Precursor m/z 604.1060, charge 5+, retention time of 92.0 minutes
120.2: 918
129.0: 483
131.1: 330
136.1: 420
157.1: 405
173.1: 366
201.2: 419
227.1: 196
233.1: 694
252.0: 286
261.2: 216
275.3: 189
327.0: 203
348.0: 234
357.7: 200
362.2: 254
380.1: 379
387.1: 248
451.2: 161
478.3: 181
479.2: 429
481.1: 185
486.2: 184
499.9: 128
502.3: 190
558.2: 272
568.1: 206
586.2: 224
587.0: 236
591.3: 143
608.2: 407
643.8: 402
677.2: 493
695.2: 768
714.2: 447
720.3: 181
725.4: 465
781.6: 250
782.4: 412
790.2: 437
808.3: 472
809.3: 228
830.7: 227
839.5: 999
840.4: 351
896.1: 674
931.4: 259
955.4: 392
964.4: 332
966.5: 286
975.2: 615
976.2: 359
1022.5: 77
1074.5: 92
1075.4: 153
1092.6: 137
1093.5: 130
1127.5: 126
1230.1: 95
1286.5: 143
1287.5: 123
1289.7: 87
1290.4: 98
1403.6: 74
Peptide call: HNQVESIFLSAIDLYGHQFCPDNLKK - near certain
Chemical formula: C136H206N36O40S
Calculated mass: 3015.4913 Da
Share of listed intensity explained: 61%
Bonds covered: 18 of 25
Taxon: Xenopus laevis
Observed mass: 3015.494 Da
Order not shown by the fragments: H1-N2, D13-L14, G16-H17, F19-C20, P21-D22, N23-L24
Assignments:
120.2: 918 "imm(F)"
129.0: 483 "y1-H2O"
131.1: 330 "?"
136.1: 420 "imm(Y)"
157.1: 405 "?"
173.1: 366 "?"
201.2: 419 "?"
227.1: 196 "?"
233.1: 694 "?"
252.0: 286 "b2"
261.2: 216 "?"
275.3: 189 "y2"
327.0: 203 "?"
348.0: 234 "b6(2+)"
357.7: 200 "y6(2+)"
362.2: 254 "b3-H2O"
380.1: 379 "b3"
387.1: 248 "?"
451.2: 161 "a4"
478.3: 181 "b8(2+)"
479.2: 429 "b4"
481.1: 185 "?"
486.2: 184 "?"
499.9: 128 "?"
502.3: 190 "y4"
558.2: 272 "?"
568.1: 206 "?"
586.2: 224 "?"
587.0: 236 "?"
591.3: 143 "?"
608.2: 407 "b5"
643.8: 402 "y11(2+)"
677.2: 493 "b6-H2O"
695.2: 768 "b6"
714.2: 447 "y6"
720.3: 181 "?"
725.4: 465 "y12(2+)"
781.6: 250 "?"
782.4: 412 "?"
790.2: 437 "?"
808.3: 472 "b7"
809.3: 228 "b7 isotope"
830.7: 227 "?"
839.5: 999 "y14(2+)"
840.4: 351 "?"
896.1: 674 "y15(2+)"
931.4: 259 "y16(2+)"
955.4: 392 "b8"
964.4: 332 "y8"
966.5: 286 "?"
975.2: 615 "y17(2+)"
976.2: 359 "?"
1022.5: 77 "y18-H2O(2+)"
1074.5: 92 "y9-H2O"
1075.4: 153 "y9-NH3"
1092.6: 137 "y9"
1093.5: 130 "?"
1127.5: 126 "a10"
1230.1: 95 "?"
1286.5: 143 "y11"
1287.5: 123 "y11 isotope"
1289.7: 87 "?"
1290.4: 98 "?"
1403.6: 74 "?"

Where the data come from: Species of origin: Xenopus laevis. The sample: material: egg extract; extract: biotinylated H3.3 N-terminal tail peptide pull-down, streptavidin beads. Protein digestion was performed with trypsin. Run on Orbitrap Fusion, fragmented with HCD. Low-resolution MS/MS; allow 0.5 m/z on fragment masses.